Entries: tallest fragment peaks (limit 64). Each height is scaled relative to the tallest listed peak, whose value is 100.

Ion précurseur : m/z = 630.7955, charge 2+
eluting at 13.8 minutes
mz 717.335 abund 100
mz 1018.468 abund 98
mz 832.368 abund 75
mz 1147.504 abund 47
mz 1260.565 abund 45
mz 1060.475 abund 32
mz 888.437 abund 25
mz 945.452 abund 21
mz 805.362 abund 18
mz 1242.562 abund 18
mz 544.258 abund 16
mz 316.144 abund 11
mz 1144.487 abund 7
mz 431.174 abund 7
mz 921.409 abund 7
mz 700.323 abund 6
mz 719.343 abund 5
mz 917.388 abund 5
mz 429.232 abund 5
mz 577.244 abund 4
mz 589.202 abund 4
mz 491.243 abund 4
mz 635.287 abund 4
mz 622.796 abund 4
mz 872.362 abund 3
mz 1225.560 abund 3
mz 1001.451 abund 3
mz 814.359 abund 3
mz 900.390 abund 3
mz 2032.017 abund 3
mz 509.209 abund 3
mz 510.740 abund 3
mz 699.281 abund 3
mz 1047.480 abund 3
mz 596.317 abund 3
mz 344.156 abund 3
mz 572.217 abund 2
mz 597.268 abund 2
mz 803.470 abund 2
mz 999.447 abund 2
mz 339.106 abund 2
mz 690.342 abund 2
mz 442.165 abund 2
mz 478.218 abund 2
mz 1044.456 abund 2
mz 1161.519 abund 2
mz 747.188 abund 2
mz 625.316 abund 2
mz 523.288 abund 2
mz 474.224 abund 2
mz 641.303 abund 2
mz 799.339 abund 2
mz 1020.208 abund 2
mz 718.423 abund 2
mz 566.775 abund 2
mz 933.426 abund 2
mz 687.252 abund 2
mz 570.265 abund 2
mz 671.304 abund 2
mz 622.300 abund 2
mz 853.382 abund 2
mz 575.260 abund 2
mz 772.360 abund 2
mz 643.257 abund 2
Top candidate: ISDIDPETENK
Chance of being right: 0.99
PTMs: none | Elemental formula: C52H85N13O23 | Theoretical neutral mass: 1259.5881 Da | From protein: Uncharacterized protein (PDIGIT_LOCUS13086, A0A9W4XYL3) | Neutral mass: 1259.576 Da
Peak identities:
316.144  b3
429.232  b4
431.174  int SDID
474.224  y4-NH3
491.243  y4
544.258  b5
641.303  b6
717.335  y6
814.359  y7-H2O
832.368  y7
853.382  b8-H2O
945.452  y8
1060.475  y9
1147.504  y10

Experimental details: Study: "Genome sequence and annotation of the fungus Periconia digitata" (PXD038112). Organism: Periconia digitata. Mycelium ground in liquid nitrogen, sequential Tris/NaCl/urea/guanidine extraction, reduction, alkylation, trypsin digestion, C18 cleanup; nanoUHPLC timsTOF Pro PASEF DDA, Aurora C18 column, 57 min gradient. The sample: strain: Y3 (CNCM I-4278); material: mycelium. Proteins were proteolysed with trypsin. The measurements were made on timsTOF Pro.